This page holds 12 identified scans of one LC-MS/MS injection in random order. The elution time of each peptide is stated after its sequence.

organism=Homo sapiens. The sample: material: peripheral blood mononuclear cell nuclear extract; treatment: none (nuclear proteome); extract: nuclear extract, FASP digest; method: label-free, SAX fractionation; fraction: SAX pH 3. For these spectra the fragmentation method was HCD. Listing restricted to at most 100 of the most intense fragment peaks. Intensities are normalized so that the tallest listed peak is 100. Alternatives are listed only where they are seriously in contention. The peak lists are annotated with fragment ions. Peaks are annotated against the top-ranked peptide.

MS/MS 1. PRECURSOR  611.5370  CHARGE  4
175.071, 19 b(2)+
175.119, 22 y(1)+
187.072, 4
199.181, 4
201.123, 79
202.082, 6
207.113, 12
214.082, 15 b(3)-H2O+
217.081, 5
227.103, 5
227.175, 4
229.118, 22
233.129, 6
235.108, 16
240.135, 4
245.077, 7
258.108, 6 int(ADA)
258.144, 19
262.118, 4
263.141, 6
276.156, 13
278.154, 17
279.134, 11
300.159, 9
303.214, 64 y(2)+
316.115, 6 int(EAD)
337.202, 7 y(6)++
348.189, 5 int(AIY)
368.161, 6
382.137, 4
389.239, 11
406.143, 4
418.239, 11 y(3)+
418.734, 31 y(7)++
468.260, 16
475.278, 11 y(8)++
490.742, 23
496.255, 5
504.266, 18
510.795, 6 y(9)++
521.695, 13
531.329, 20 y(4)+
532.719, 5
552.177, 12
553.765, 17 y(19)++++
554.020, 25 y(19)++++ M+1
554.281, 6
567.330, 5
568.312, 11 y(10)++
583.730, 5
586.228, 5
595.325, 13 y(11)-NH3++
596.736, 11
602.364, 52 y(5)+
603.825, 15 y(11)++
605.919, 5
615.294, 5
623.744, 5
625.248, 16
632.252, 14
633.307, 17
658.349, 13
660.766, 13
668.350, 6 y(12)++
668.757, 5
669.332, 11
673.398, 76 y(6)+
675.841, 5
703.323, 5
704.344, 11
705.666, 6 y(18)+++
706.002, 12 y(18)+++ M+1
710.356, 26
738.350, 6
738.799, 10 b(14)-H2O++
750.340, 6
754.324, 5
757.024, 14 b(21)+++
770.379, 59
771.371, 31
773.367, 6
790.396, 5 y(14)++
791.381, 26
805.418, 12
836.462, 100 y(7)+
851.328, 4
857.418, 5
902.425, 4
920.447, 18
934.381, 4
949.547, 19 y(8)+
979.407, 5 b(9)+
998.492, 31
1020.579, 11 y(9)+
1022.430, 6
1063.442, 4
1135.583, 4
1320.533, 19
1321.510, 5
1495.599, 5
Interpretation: SSGPYEKDDEEADAIYAALDKR
Chance of being right: 99%
RT (min): 119.4

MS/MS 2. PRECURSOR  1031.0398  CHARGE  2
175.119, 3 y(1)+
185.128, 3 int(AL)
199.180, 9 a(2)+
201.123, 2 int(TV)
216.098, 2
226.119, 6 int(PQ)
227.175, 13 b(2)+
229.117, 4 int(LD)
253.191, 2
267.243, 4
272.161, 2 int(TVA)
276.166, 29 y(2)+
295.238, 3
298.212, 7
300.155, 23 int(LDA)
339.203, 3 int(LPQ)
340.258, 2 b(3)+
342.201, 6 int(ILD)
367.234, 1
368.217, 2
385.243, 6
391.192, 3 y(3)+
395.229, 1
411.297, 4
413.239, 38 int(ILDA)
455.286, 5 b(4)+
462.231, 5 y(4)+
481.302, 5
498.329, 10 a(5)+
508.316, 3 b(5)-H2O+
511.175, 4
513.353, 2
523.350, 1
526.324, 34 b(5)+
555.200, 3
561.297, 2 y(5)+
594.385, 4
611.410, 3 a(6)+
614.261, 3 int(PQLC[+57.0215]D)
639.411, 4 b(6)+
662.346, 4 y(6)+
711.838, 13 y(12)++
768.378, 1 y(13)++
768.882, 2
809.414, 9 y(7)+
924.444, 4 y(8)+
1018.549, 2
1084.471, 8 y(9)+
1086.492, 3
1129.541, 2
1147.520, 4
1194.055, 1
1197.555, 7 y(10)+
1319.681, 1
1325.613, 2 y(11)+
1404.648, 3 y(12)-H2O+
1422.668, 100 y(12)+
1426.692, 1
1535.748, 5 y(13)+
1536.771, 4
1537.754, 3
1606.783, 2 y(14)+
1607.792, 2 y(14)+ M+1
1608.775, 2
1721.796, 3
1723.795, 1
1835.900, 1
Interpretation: IILDALPQLC[+57.0215]DFTVADTR
Chance of being right: 99%
RT (min): 219.1

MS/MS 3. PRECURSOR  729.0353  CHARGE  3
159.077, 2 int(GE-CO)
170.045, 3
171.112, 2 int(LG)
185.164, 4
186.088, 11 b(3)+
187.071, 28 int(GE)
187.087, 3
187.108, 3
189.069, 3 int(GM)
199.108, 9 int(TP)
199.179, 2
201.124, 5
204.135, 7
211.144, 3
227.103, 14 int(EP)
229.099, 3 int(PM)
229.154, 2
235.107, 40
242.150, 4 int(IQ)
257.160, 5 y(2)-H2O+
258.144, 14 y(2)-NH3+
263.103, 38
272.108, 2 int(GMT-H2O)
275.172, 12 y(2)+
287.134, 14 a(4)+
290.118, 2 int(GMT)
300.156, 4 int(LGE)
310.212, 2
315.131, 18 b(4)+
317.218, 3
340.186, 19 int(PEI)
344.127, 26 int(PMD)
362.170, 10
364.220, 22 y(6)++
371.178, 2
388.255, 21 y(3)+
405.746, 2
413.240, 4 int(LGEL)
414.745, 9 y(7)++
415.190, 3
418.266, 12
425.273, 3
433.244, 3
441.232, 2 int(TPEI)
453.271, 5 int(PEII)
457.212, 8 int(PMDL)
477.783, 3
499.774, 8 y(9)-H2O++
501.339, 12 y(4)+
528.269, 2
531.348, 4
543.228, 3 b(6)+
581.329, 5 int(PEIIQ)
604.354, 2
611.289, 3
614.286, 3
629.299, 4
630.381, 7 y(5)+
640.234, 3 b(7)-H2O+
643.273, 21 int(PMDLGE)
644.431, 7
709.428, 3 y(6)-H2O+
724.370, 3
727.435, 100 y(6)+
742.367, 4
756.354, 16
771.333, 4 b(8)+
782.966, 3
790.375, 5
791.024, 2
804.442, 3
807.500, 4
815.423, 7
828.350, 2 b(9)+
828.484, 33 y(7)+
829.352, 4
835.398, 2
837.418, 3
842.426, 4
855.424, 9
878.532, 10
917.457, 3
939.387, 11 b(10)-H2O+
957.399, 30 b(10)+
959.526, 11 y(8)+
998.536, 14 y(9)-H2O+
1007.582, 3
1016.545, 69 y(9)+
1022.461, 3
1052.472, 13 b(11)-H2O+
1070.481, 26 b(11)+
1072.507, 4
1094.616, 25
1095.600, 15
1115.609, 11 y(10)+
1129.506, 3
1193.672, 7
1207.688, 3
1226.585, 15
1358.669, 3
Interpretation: GAGEPMDLGELVGMTPEIIQK
Chance of being right: 99%
RT (min): 216.1

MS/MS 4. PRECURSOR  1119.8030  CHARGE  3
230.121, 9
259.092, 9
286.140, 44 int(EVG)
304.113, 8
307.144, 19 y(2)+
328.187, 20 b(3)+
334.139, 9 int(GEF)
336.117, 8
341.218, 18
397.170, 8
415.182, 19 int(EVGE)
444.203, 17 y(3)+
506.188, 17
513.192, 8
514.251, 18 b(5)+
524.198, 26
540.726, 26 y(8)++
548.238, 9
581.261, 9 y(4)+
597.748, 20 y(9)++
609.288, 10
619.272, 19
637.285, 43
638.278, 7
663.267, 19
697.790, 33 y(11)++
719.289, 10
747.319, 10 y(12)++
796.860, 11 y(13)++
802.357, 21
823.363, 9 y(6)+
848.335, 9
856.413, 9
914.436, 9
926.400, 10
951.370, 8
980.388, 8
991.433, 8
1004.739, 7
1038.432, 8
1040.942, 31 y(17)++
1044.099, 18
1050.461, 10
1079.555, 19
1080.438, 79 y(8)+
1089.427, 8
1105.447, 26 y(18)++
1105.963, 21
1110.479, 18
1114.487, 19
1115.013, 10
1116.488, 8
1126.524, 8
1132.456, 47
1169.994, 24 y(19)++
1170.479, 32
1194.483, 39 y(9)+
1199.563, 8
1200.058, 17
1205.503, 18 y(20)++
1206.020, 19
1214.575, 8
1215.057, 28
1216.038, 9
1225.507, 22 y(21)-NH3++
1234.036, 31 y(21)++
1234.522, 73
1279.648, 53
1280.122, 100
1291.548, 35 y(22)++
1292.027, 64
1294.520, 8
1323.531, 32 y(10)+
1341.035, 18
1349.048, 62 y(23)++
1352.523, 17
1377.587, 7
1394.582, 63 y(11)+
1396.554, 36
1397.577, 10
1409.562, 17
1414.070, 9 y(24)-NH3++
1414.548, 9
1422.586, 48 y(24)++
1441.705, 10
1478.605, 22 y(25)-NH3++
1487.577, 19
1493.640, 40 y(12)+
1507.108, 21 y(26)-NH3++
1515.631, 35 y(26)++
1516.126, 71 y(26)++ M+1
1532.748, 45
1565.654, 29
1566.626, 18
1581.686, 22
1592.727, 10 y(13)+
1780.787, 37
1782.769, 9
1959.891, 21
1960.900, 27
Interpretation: VEVGEFDDGAEETEEEVVAENPC[+57.0215]QNHHC[+57.0215]K
Chance of being right: 99%
RT (min): 105.1

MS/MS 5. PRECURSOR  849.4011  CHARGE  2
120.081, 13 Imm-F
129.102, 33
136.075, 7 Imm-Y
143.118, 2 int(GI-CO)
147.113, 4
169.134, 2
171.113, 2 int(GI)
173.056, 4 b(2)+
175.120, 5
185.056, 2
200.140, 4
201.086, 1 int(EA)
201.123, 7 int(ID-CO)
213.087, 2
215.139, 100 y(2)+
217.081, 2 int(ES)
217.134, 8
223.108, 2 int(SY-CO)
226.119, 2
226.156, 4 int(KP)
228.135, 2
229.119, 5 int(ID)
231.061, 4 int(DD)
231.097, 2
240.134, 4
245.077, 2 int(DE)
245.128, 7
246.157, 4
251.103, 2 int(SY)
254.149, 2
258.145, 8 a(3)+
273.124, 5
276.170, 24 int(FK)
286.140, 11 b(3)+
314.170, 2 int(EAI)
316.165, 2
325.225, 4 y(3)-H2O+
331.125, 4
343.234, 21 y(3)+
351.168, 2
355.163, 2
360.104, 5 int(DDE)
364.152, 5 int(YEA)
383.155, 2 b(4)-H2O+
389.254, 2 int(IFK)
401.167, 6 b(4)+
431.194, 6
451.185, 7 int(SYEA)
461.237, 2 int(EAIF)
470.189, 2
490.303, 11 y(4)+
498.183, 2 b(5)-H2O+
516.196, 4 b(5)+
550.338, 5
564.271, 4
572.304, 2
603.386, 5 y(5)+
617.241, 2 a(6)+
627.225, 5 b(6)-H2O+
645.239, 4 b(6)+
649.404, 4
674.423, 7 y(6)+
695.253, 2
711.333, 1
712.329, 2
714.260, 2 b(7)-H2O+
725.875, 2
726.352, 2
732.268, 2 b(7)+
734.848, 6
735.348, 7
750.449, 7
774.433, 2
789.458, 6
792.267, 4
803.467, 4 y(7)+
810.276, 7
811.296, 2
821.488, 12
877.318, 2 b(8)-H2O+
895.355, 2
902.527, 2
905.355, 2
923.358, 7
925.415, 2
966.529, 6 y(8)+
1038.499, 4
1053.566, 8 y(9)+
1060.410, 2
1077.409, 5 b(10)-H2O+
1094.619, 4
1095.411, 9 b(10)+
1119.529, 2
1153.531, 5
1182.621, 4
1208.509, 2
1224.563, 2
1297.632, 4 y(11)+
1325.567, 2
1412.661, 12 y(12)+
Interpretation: DGIDDESYEAIFKPV
Chance of being right: 99%
RT (min): 174.8

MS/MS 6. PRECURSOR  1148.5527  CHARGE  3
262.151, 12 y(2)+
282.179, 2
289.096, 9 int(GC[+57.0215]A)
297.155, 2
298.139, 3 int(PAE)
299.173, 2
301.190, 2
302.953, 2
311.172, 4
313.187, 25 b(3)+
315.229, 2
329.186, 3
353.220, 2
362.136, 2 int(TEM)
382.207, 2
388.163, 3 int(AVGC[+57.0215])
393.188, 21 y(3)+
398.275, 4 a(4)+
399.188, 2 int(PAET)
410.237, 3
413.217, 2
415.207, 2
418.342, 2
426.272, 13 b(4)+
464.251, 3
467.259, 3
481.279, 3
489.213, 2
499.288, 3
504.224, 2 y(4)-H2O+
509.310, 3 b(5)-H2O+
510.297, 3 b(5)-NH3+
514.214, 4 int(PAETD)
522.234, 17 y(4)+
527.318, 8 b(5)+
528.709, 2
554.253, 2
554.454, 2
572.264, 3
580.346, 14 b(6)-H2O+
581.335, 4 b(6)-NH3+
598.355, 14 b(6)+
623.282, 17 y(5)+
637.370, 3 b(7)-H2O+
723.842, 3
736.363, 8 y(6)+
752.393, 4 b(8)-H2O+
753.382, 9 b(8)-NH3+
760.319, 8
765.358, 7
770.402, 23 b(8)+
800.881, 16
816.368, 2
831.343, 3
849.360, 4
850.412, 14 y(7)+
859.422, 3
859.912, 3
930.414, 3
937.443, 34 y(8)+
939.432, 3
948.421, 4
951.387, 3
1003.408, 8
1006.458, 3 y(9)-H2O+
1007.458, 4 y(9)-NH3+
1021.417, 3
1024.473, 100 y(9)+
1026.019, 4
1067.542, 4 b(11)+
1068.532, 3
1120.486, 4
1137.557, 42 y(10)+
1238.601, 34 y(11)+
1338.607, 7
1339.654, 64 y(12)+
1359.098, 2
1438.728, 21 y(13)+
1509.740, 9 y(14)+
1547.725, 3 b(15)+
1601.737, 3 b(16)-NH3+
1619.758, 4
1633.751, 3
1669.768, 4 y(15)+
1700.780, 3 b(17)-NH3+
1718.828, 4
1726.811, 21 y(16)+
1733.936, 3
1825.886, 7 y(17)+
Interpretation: VVNLTAGDPAETDYTAVGC[+57.0215]AVTTISSNLTEMSR
Chance of being right: 99%
RT (min): 227.0

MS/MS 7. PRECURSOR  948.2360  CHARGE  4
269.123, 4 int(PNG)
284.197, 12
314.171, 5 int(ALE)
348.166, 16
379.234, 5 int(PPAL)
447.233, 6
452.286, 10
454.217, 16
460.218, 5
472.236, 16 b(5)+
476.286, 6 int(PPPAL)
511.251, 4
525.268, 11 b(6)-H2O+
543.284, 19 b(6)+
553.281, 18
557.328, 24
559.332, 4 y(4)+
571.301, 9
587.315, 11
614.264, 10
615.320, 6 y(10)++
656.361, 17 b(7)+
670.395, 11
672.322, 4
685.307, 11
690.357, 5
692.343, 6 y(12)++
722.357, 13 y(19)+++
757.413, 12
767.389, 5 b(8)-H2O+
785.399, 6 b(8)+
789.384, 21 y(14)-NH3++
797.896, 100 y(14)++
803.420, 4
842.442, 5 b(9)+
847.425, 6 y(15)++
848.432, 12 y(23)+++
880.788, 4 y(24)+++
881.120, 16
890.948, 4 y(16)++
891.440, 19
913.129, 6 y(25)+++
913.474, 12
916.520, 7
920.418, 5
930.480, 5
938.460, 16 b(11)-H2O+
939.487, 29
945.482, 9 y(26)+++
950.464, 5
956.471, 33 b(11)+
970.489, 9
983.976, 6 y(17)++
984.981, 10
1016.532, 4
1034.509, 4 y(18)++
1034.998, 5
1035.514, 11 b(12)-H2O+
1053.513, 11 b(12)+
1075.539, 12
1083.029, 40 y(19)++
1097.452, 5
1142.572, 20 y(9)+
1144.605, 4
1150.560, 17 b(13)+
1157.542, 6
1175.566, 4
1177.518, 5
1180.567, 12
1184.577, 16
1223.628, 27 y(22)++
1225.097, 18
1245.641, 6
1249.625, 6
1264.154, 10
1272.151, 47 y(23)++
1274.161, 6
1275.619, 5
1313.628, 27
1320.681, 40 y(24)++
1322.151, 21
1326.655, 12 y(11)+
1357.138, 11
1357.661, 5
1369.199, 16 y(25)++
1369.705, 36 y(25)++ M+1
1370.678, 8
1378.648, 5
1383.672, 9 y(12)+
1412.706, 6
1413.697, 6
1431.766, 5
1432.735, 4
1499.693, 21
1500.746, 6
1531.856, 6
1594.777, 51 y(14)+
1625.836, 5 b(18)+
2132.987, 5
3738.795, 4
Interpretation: ASALEALEGGGPPPPPALPTWSVPNGPSPEEVEQQKR
Chance of being right: 99%
RT (min): 203.6

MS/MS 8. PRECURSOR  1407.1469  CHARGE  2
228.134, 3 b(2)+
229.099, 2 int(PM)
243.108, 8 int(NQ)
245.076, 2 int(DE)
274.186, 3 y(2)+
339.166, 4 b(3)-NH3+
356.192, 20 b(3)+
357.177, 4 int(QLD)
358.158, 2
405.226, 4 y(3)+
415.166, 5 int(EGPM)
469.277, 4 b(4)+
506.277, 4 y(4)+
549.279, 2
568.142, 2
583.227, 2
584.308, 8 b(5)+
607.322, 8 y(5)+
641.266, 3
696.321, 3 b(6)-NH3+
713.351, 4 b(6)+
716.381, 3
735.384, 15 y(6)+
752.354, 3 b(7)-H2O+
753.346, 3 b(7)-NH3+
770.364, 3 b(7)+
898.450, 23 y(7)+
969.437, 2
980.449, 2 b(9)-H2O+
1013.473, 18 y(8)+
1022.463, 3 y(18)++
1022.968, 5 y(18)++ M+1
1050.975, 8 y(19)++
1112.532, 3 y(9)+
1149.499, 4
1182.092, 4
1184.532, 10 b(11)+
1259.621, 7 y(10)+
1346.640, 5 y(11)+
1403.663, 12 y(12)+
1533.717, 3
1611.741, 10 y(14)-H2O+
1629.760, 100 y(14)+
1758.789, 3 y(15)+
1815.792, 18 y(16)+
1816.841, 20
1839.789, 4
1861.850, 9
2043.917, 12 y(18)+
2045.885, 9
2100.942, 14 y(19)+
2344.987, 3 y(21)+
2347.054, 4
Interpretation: INQLDEGPMGEPEGSFVDYQTTMVR
Chance of being right: 99%
RT (min): 165.1

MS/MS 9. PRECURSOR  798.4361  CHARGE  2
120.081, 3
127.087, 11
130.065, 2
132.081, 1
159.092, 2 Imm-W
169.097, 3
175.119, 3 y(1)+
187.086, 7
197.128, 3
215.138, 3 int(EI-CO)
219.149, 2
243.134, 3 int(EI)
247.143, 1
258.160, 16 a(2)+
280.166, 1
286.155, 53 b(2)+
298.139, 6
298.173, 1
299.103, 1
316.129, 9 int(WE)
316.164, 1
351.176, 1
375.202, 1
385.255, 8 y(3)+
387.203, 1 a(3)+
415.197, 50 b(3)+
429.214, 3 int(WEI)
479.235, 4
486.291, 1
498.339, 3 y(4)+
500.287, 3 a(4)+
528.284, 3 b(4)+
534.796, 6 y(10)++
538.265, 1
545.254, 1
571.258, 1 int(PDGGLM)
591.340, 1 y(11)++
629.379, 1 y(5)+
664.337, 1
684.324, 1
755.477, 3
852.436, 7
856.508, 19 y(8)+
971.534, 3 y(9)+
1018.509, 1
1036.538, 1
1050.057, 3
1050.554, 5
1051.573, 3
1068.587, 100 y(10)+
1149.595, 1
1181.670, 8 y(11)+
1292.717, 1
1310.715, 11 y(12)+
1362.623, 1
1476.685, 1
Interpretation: VWEIPDGGLMLPLR
Chance of being right: 99%
RT (min): 217.4

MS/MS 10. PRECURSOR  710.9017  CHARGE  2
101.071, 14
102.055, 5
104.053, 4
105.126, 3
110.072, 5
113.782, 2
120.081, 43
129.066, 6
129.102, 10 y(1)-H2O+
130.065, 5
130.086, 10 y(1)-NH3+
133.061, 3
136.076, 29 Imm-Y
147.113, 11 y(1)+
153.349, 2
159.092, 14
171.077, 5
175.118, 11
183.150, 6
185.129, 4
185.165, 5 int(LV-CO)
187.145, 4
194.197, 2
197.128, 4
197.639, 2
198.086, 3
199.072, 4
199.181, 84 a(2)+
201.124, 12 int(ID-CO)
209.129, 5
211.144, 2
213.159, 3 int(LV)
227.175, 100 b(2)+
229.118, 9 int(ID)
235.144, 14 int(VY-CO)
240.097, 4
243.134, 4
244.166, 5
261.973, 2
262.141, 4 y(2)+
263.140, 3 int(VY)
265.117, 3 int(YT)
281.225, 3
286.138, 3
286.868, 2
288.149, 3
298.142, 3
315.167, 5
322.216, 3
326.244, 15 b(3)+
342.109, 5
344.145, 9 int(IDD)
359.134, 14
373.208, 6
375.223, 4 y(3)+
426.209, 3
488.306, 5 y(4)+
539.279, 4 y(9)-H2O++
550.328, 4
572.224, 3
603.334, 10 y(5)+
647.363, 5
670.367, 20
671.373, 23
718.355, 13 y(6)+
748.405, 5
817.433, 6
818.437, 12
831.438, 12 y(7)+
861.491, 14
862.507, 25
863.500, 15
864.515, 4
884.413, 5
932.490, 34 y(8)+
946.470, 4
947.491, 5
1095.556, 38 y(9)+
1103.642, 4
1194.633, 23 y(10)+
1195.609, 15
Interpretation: LLVYTIDDLIDK
Chance of being right: 99%
RT (min): 201.7

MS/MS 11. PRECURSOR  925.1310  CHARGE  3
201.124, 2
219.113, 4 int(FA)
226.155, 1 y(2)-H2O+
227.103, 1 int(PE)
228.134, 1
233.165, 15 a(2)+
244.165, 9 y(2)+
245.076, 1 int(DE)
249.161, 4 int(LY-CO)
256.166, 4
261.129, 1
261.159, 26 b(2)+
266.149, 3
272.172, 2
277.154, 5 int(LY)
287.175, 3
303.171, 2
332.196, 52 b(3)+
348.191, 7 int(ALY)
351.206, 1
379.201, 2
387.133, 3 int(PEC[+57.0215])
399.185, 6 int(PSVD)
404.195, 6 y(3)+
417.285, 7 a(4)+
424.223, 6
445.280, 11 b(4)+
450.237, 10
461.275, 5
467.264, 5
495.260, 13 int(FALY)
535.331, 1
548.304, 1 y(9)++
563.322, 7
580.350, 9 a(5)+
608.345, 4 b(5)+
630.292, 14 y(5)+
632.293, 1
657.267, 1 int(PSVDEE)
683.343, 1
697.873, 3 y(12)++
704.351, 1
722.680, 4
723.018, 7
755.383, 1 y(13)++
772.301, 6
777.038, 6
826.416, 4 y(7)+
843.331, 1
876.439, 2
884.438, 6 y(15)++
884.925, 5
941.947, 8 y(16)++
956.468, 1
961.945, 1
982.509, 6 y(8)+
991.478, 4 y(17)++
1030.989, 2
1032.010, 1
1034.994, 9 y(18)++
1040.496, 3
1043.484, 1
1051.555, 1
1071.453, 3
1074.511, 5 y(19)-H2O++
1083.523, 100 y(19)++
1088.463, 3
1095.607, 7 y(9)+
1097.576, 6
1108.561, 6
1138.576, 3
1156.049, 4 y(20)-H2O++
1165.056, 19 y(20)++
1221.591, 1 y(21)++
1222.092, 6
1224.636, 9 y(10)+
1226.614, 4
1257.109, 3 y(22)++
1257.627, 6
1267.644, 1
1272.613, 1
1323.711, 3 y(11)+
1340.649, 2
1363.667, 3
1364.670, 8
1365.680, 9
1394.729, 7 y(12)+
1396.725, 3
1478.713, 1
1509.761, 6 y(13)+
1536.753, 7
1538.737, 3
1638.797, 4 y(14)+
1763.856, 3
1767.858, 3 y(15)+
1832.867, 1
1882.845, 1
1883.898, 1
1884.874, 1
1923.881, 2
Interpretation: LFALYPSVDEEDAVEIRPVPEC[+57.0215]PK
Chance of being right: 99%
RT (min): 178.0

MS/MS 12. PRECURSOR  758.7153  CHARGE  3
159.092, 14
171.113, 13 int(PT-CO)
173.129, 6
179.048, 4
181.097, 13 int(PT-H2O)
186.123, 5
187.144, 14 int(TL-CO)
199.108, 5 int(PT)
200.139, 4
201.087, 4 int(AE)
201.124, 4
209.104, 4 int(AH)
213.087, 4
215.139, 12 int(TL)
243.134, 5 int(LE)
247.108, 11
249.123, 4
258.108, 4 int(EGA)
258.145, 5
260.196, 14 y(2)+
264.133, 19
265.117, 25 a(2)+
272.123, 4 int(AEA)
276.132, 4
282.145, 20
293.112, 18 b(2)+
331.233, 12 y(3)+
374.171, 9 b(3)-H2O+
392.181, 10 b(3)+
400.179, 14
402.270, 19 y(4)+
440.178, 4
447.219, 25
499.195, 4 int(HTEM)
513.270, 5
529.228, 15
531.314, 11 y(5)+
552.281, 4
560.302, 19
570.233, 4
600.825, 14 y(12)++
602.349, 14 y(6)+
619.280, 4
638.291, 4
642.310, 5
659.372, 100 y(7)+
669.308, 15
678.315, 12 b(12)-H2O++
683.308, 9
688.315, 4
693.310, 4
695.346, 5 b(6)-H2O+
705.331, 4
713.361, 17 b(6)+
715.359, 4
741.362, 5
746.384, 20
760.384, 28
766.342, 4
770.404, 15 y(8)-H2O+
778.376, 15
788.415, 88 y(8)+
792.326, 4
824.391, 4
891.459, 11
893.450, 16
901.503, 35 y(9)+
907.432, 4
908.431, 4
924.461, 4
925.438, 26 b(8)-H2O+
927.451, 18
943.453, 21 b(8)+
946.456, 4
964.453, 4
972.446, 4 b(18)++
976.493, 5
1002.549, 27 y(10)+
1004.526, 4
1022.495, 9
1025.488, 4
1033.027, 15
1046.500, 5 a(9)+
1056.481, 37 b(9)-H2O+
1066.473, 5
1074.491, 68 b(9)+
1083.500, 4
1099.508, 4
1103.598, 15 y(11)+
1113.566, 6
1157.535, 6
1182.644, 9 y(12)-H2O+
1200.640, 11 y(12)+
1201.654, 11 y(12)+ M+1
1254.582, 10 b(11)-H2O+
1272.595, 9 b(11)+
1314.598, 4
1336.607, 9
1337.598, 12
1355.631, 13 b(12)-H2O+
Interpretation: EYVLAHTEMPTTLEGAEAAIK
Chance of being right: 99%
RT (min): 151.4